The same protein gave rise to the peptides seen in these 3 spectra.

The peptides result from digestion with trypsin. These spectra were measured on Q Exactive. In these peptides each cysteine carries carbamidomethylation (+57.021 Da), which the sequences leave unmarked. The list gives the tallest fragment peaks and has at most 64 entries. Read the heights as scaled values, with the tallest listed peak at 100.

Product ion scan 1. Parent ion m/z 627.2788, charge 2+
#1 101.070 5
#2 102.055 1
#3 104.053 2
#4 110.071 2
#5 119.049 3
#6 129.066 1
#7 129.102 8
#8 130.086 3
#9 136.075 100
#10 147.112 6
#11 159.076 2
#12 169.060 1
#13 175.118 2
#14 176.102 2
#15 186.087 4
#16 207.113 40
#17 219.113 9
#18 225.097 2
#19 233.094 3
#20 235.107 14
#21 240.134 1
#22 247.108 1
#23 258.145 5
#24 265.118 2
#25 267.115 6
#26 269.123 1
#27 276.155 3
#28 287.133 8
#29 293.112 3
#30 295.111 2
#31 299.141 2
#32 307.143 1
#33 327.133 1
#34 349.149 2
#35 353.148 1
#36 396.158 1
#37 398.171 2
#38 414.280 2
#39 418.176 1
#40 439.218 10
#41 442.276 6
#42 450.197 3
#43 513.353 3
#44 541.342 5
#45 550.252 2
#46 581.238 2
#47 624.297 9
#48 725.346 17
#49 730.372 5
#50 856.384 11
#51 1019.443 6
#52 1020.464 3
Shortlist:
#1 AYYMTGQYEK [confident]
Ion assignments:
#1 101.070 5 [immonium Q]
#2 102.055 1 [immonium E]
#3 104.053 2 [immonium M]
#4 110.071 2 [n/a]
#5 119.049 3 [n/a]
#6 129.066 1 [n/a]
#7 129.102 8 [y_1-H2O+]
#8 130.086 3 [y_1-NH3+]
#9 136.075 100 [immonium Y]
#10 147.112 6 [y_1+]
#11 159.076 2 [internal TG]
#12 169.060 1 [n/a]
#13 175.118 2 [n/a]
#14 176.102 2 [n/a]
#15 186.087 4 [internal GQ]
#16 207.113 40 [a_2+]
#17 219.113 9 [n/a]
#18 225.097 2 [n/a]
#19 233.094 3 [internal MT]
#20 235.107 14 [b_2+]
#21 240.134 1 [n/a]
#22 247.108 1 [n/a]
#23 258.145 5 [y_2-H2O+]
#24 265.118 2 [internal YE-CO]
#25 267.115 6 [internal YM-CO]
#26 269.123 1 [internal TGQ-H2O]
#27 276.155 3 [y_2+]
#28 287.133 8 [internal TGQ]
#29 293.112 3 [internal YE]
#30 295.111 2 [internal YM]
#31 299.141 2 [n/a]
#32 307.143 1 [n/a]
#33 327.133 1 [internal YY]
#34 349.149 2 [internal GQY]
#35 353.148 1 [n/a]
#36 396.158 1 [internal YMT]
#37 398.171 2 [b_3+]
#38 414.280 2 [n/a]
#39 418.176 1 [internal MTGQ]
#40 439.218 10 [y_3+]
#41 442.276 6 [n/a]
#42 450.197 3 [internal TGQY]
#43 513.353 3 [n/a]
#44 541.342 5 [n/a]
#45 550.252 2 [y_4-NH3+]
#46 581.238 2 [n/a]
#47 624.297 9 [y_5+]
#48 725.346 17 [y_6+]
#49 730.372 5 [n/a]
#50 856.384 11 [y_7+]
#51 1019.443 6 [y_8+]
#52 1020.464 3 [n/a]

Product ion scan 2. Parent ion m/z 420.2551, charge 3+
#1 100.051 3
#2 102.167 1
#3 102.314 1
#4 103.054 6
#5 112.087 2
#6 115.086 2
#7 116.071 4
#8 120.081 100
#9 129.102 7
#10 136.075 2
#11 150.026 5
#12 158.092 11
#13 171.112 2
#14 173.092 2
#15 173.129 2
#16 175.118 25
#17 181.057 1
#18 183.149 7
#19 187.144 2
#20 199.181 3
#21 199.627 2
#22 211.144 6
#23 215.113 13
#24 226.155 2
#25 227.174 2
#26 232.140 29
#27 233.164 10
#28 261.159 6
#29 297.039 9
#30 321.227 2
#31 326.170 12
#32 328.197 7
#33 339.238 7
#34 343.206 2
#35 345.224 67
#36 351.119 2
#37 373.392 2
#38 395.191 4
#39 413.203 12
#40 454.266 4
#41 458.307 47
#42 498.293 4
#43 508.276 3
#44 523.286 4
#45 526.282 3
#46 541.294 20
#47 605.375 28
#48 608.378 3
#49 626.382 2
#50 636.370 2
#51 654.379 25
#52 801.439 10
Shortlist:
#1 KPLDSLFILGR [confident]
Ion assignments:
#1 100.051 3 [n/a]
#2 102.167 1 [n/a]
#3 102.314 1 [n/a]
#4 103.054 6 [n/a]
#5 112.087 2 [immonium R-NH3]
#6 115.086 2 [n/a]
#7 116.071 4 [n/a]
#8 120.081 100 [immonium F]
#9 129.102 7 [n/a]
#10 136.075 2 [n/a]
#11 150.026 5 [n/a]
#12 158.092 11 [y_1-NH3+]
#13 171.112 2 [internal LG]
#14 173.092 2 [n/a]
#15 173.129 2 [n/a]
#16 175.118 25 [y_1+]
#17 181.057 1 [n/a]
#18 183.149 7 [internal PL-CO]
#19 187.144 2 [n/a]
#20 199.181 3 [internal IL-CO]
#21 199.627 2 [n/a]
#22 211.144 6 [internal PL]
#23 215.113 13 [y_2-NH3+]
#24 226.155 2 [b_2+]
#25 227.174 2 [internal IL]
#26 232.140 29 [y_2+]
#27 233.164 10 [internal LF-CO]
#28 261.159 6 [internal LF]
#29 297.039 9 [n/a]
#30 321.227 2 [b_3-H2O+]
#31 326.170 12 [internal PLD]
#32 328.197 7 [y_3-NH3+]
#33 339.238 7 [b_3+]
#34 343.206 2 [n/a]
#35 345.224 67 [y_3+]
#36 351.119 2 [n/a]
#37 373.392 2 [n/a]
#38 395.191 4 [n/a]
#39 413.203 12 [internal PLDS]
#40 454.266 4 [b_4+]
#41 458.307 47 [y_4+]
#42 498.293 4 [n/a]
#43 508.276 3 [n/a]
#44 523.286 4 [b_5-H2O+]
#45 526.282 3 [internal PLDSL]
#46 541.294 20 [b_5+]
#47 605.375 28 [y_5+]
#48 608.378 3 [n/a]
#49 626.382 2 [a_6+]
#50 636.370 2 [b_6-H2O+]
#51 654.379 25 [b_6+]
#52 801.439 10 [n/a]

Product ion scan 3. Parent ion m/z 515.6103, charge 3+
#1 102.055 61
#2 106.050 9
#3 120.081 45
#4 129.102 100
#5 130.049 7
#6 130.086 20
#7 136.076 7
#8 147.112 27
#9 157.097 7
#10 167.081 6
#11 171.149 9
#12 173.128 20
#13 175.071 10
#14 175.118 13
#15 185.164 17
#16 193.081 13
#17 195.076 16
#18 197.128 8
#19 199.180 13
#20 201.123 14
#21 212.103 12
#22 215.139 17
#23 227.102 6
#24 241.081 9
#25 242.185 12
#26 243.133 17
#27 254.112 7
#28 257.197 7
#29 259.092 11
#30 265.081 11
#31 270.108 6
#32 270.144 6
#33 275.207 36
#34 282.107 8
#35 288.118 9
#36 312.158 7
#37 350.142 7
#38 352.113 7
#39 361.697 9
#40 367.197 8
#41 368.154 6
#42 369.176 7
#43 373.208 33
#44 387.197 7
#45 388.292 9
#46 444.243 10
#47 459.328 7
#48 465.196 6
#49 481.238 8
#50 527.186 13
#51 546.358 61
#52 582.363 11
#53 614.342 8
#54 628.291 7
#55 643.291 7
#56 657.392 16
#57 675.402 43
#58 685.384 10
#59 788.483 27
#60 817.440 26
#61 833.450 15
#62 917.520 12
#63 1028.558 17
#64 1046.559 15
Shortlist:
#1 NPSSIEELESAIKK [confident]
Ion assignments:
#1 102.055 61 [immonium E]
#2 106.050 9 [n/a]
#3 120.081 45 [n/a]
#4 129.102 100 [y_1-H2O+]
#5 130.049 7 [n/a]
#6 130.086 20 [y_1-NH3+]
#7 136.076 7 [n/a]
#8 147.112 27 [y_1+]
#9 157.097 7 [n/a]
#10 167.081 6 [n/a]
#11 171.149 9 [n/a]
#12 173.128 20 [n/a]
#13 175.071 10 [n/a]
#14 175.118 13 [n/a]
#15 185.164 17 [n/a]
#16 193.081 13 [n/a]
#17 195.076 16 [b_2-NH3+]
#18 197.128 8 [n/a]
#19 199.180 13 [n/a]
#20 201.123 14 [n/a]
#21 212.103 12 [b_2+]
#22 215.139 17 [n/a]
#23 227.102 6 [n/a]
#24 241.081 9 [n/a]
#25 242.185 12 [n/a]
#26 243.133 17 [n/a]
#27 254.112 7 [n/a]
#28 257.197 7 [y_2-H2O+]
#29 259.092 11 [n/a]
#30 265.081 11 [n/a]
#31 270.108 6 [internal ESA-H2O]
#32 270.144 6 [n/a]
#33 275.207 36 [y_2+]
#34 282.107 8 [b_3-NH3+]
#35 288.118 9 [internal ESA]
#36 312.158 7 [n/a]
#37 350.142 7 [n/a]
#38 352.113 7 [n/a]
#39 361.697 9 [n/a]
#40 367.197 8 [n/a]
#41 368.154 6 [b_4-H2O+]
#42 369.176 7 [n/a]
#43 373.208 33 [n/a]
#44 387.197 7 [n/a]
#45 388.292 9 [y_3+]
#46 444.243 10 [n/a]
#47 459.328 7 [y_4+]
#48 465.196 6 [n/a]
#49 481.238 8 [b_5-H2O+]
#50 527.186 13 [n/a]
#51 546.358 61 [y_5+]
#52 582.363 11 [n/a]
#53 614.342 8 [n/a]
#54 628.291 7 [b_6+]
#55 643.291 7 [internal PSSIEE]
#56 657.392 16 [y_6-H2O+]
#57 675.402 43 [y_6+]
#58 685.384 10 [n/a]
#59 788.483 27 [y_7+]
#60 817.440 26 [n/a]
#61 833.450 15 [n/a]
#62 917.520 12 [y_8+]
#63 1028.558 17 [y_9-H2O+]
#64 1046.559 15 [y_9+]

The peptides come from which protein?
Tetratricopeptide repeat protein (HMPREF9195_01598, A0AA87NR04, Treponema medium).

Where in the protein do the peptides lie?
NPSSIEELESAIKK (40-53), KPLDSLFILGR (186-196), AYYMTGQYEK (197-206).

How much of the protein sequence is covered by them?
35 of 239 residues; coverage 15%.